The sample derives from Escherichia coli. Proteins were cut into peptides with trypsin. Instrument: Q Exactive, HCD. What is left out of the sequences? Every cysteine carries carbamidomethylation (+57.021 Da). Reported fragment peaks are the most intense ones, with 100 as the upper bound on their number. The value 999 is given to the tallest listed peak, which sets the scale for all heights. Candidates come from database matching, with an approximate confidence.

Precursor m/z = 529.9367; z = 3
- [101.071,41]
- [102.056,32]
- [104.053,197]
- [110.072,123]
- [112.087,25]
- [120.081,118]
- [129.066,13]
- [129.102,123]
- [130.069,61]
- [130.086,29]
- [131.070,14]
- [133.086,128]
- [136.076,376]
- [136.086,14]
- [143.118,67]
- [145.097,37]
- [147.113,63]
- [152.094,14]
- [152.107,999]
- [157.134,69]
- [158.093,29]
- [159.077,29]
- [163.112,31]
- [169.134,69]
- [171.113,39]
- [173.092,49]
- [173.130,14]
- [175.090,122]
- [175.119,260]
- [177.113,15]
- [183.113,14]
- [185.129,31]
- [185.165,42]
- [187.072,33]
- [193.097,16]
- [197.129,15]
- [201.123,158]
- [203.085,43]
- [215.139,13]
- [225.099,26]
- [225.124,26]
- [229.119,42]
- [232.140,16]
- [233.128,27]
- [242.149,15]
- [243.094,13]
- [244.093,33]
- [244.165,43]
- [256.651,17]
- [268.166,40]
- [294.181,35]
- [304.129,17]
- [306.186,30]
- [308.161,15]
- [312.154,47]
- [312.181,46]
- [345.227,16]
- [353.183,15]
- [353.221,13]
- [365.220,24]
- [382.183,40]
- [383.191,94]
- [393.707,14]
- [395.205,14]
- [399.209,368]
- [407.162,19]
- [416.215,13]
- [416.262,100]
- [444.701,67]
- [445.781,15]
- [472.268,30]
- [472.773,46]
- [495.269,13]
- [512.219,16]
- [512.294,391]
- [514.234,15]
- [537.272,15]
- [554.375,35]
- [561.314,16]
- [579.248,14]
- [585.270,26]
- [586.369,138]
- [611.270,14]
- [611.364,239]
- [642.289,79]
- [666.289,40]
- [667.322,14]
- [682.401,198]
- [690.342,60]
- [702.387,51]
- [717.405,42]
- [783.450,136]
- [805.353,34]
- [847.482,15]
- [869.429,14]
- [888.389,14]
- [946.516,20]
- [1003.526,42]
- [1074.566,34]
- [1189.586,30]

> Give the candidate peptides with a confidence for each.
  MAK(+68.03)DAGYTAVISHR (0.99)

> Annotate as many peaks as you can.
{"175.119": "y1", "312.181": "y2", "512.294": "y4", "256.651": "y4^2", "611.364": "y5", "306.186": "y5^2", "682.401": "y6", "783.450": "y7", "946.516": "y8", "1003.526": "y9", "1074.566": "y10", "203.085": "b2", "399.209": "b3", "514.234": "b4", "585.270": "b5", "642.289": "b6", "805.353": "b7", "1189.586": "b11", "158.093": "y1-NH3", "495.269": "y4-NH3", "382.183": "b3-NH3", "888.389": "b8-H2O", "444.701": "b8-H2O^2", "175.090": "a2", "101.071": "AG-CO internal", "129.066": "AG internal", "143.118": "AV-CO internal", "145.097": "TA-CO internal", "159.077": "DA-CO internal", "171.113": "AV internal", "173.092": "TA internal", "173.130": "IS-CO internal", "183.113": "IS-H2O internal", "187.072": "DA internal", "201.123": "IS internal", "225.099": "SH internal", "244.093": "DAG internal", "268.166": "AK(+68.03) internal", "312.154": "K(+68.03)D internal", "383.191": "AK(+68.03)D internal", "104.053": "Imm-M", "110.072": "Imm-H", "112.087": "Imm-R-NH3", "136.076": "Imm-Y"}

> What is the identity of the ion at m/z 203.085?
You are looking at b2 at m/z 203.085, which corresponds to the first 2 residues (MA), charge 1+.

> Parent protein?
Enolase (eno, P0A6Q1), residues 358 to 371.